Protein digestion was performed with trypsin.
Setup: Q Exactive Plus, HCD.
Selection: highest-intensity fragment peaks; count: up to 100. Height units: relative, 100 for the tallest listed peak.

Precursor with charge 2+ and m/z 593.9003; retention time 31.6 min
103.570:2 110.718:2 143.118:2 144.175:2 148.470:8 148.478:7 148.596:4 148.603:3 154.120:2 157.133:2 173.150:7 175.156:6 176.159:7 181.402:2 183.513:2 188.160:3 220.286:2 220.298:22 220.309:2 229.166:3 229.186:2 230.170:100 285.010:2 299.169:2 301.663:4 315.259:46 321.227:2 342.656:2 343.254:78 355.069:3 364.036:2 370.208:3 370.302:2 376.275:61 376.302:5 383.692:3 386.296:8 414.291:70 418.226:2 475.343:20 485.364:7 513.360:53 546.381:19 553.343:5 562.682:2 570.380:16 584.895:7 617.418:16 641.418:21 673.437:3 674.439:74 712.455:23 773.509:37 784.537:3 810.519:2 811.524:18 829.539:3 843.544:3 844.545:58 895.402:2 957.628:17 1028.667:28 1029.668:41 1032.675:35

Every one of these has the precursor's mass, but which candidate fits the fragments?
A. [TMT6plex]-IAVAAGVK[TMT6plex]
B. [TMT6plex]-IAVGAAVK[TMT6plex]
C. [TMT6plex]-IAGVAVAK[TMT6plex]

B, i.e. [TMT6plex]-IAVGAAVK[TMT6plex]. Matched b and y ions stand at 10 for A, 14 for B and 10 for C.

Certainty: confident
Peak labels: cleaved tag = 230.170; b1 = 343.254; y5 = 674.439; b2 = 414.291; y1 = 376.275; y7 = 844.545; b3 = 513.360; a1 = 315.259; y6 = 773.509; b6 = 712.455; b5 = 641.418; y2 = 475.343; y3 = 546.381; b7 = 811.524; b4 = 570.380; y4 = 617.418; a2 = 386.296; parent-H2O 2+ = 584.895; a3 = 485.364; int AVGA = 299.169